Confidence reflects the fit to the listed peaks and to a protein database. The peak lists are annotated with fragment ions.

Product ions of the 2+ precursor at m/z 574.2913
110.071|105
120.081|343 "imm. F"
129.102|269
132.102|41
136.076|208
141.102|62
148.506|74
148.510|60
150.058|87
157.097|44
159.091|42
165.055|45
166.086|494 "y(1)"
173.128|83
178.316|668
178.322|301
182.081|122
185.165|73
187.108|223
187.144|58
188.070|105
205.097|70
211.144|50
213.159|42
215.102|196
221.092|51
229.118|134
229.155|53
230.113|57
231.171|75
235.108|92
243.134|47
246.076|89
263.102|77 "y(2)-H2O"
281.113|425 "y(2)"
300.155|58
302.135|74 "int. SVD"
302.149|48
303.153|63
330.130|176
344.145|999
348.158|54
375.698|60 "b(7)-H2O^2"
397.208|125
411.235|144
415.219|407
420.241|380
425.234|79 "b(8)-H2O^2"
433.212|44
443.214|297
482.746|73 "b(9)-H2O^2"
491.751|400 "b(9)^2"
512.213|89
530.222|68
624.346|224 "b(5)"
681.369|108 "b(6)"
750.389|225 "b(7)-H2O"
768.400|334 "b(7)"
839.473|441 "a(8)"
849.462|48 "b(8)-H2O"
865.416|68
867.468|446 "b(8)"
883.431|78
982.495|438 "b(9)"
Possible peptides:
- [Gln->pyro-Glu]-QKRLDGSVDF, secure, 99%
Mods: cyclisation to pyroglutamate on the N-terminus; Error: +1.0 ppm; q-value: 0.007; Taxon: Homo sapiens; Order taken from the database: Q1-D5

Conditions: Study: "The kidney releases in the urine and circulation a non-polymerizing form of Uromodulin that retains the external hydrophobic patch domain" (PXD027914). Species sampled: Homo sapiens. The sample: method: Orbitrap Fusion Lumos, chymotrypsin digest, EThcD. Proteins were digested with chymotrypsin. The fragmentation method was HCD.